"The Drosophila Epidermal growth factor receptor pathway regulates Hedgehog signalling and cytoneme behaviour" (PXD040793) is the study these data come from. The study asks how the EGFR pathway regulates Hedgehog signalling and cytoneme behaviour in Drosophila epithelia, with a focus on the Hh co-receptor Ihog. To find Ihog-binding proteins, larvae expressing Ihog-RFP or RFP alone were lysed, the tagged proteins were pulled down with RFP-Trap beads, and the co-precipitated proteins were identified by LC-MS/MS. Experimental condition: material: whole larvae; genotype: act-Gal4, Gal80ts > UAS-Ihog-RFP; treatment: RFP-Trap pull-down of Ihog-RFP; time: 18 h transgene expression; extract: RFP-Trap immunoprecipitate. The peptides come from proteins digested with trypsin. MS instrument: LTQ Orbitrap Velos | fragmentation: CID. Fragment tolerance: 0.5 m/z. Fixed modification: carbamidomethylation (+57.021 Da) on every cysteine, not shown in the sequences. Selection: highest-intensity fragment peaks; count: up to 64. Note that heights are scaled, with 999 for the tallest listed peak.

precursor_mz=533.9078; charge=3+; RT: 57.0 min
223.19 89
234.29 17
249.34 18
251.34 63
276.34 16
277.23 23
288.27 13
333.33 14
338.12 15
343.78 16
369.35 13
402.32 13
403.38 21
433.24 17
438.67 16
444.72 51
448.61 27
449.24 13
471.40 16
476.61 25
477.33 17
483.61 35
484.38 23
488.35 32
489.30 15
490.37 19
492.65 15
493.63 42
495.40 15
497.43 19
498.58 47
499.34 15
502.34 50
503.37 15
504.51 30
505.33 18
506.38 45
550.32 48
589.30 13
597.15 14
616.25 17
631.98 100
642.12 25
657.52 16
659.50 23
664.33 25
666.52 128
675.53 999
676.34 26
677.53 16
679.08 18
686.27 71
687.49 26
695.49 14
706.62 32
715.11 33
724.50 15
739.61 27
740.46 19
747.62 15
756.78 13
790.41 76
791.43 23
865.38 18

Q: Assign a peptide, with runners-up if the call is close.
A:
1) SYSYFHEPSPETR [99%]

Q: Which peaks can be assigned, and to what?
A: {"502.34": "y4", "686.27": "y6", "631.98": "y10^2", "675.53": "y11^2", "506.38": "b8^2", "666.52": "y11-H2O^2", "223.19": "a2", "503.37": "y4 iso1"}

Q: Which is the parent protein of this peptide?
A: CD109 antigen (TepII, A0ZWR1), residues 354 to 366.